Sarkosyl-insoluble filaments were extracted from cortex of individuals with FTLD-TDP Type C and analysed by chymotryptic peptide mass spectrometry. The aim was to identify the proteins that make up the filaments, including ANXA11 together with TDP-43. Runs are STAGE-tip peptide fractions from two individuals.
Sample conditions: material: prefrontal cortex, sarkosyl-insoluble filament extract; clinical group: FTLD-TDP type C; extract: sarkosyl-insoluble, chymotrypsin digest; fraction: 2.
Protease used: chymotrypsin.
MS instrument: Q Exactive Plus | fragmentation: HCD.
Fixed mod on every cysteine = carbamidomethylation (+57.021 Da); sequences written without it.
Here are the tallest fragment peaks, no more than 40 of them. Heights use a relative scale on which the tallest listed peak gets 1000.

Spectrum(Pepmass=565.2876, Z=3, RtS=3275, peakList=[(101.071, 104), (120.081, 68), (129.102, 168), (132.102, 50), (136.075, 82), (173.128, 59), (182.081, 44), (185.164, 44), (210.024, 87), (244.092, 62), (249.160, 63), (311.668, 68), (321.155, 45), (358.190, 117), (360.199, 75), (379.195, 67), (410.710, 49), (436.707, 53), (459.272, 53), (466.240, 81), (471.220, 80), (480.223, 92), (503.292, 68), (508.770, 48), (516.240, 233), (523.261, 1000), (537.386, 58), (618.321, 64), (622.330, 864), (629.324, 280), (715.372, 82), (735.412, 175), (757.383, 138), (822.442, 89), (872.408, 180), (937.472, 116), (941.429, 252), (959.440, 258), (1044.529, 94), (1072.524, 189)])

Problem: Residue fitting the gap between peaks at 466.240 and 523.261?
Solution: Gap of 57.021 observed, consistent with residue mass 57.021 for glycine (G).

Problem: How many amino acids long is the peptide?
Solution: A total of 14 residues.

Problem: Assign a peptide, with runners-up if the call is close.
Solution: {"TREEIQDSLVGQRY": "99%"}

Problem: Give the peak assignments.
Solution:
m/z 523.261: y4
m/z 622.330: y5
m/z 629.324: b5
m/z 959.440: b8
m/z 941.429: b8-18
m/z 516.240: b4
m/z 1072.524: b9
m/z 872.408: b7
m/z 735.412: y6
m/z 757.383: b6
m/z 937.472: y8
m/z 101.071: Q immonium
m/z 1044.529: a9
m/z 480.223: b8(2+)
m/z 822.442: y7
m/z 136.075: Y immonium
m/z 466.240: y3
m/z 471.220: b8-18(2+)
m/z 311.668: y5(2+)
m/z 379.195: b6(2+)
m/z 244.092: int(QD)
m/z 436.707: b7(2+)
m/z 321.155: y2-17
m/z 182.081: y1

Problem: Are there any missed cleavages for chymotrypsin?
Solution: The missed-cleavage count is 1, with no cut after L9.

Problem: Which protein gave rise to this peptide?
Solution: Serine/threonine-protein kinase MARK2 (MARK2, Q7KZI7), residues 338 to 351.